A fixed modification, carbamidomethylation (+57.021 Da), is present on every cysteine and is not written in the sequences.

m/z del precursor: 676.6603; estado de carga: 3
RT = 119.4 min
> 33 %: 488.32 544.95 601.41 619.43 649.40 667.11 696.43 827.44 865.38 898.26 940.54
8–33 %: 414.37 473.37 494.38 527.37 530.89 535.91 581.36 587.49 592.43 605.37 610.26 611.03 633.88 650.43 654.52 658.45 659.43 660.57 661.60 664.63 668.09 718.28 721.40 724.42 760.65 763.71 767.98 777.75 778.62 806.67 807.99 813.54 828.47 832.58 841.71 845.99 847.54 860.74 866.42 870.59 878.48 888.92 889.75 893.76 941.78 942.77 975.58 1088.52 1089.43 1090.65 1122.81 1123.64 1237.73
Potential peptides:
1. SEHIEDTYLLMDSFISK - 99%
PTMs: none
Elemental formula: C90H138N20O31S
Monoisotopic mass: 2026.9558 Da
Precursor mass error: +1.6 ppm
Share of listed intensity explained: 50%
Backbone bonds with an ion: 9 of 16
Protein match: Probable cytosol aminopeptidase (ampA, A0A0H3K700)
Measured neutral mass: 2026.959 Da
Residues whose order the peaks leave open: S1-D6, T7-Y8, S16-K17
Interpreted peaks: 414.37 = y7²⁺, 488.32 = b8²⁺, 494.38 = y4, 527.37 = y9²⁺, 535.91 = b9-H2O²⁺, 544.95 = b9²⁺, 581.36 = y5, 592.43 = b10-H2O²⁺, 601.41 = b10²⁺, 659.43 = y11²⁺, 667.11 = b11²⁺, 696.43 = y6, 724.42 = b12²⁺, 767.98 = b13²⁺, 827.44 = y7, 828.47 = y7+i, 832.58 = b14-H2O²⁺, 841.71 = b14²⁺, 888.92 = b15-H2O²⁺, 898.26 = b15²⁺, 940.54 = y8, 1088.52 = b9, 1089.43 = b9+i

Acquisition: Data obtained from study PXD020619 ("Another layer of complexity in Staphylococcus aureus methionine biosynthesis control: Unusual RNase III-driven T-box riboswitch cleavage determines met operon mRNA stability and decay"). The sample under study is from Staphylococcus aureus subsp. aureus str. Newman. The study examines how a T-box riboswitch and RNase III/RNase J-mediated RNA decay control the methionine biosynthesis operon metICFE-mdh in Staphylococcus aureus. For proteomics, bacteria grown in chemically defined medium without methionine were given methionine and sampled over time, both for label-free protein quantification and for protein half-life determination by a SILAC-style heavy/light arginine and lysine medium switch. Sample details: strain: Newman; material: cells; medium: chemically defined medium without methionine; treatment: methionine addition after methionine deprivation; dose: 10 mM methionine; time: 240 min after methionine addition; method: Orbitrap Elite, label-free. For digestion, trypsin was used. Fragmentation by CID. Fragment tolerance: 0.5 m/z.